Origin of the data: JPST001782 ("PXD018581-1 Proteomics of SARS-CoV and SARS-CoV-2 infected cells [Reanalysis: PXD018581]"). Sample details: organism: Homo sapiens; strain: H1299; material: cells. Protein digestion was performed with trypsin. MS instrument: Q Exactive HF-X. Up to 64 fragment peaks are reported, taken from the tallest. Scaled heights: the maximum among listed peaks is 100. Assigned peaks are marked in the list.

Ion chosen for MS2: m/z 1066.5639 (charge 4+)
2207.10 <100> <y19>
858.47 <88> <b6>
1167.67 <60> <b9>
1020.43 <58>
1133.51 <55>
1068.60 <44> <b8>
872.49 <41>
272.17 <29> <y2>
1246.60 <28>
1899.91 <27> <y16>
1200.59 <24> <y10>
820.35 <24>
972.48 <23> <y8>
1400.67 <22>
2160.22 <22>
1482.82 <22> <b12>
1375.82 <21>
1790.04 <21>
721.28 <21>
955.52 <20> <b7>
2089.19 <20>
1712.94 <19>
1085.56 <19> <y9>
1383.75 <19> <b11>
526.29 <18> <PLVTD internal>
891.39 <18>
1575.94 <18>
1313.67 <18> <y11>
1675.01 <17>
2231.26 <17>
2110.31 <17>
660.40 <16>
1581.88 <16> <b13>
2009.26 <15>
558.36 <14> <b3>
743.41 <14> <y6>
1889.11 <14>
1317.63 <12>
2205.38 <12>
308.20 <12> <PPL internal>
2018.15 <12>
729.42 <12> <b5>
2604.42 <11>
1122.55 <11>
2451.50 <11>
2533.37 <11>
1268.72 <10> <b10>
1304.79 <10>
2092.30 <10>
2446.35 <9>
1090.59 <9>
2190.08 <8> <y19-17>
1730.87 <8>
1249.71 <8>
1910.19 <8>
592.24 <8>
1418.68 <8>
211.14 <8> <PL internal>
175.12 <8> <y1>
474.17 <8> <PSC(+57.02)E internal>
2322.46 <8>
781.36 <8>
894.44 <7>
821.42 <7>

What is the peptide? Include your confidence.
- (+304.21)-GPVGNEPLVTDVVLQSFPPLPSC(+57.02)EILDINDEQTLPR [0.99]

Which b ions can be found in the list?
b3, b5, b6, b7, b8, b9, b10, b11, b12 and b13.

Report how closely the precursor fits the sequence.
The calculated m/z is 1066.5599, so the error is +3.7 ppm.

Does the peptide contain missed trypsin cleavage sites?
It has none.

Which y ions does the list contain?
y1, y2, y6, y8, y9, y10, y11, y16 and y19.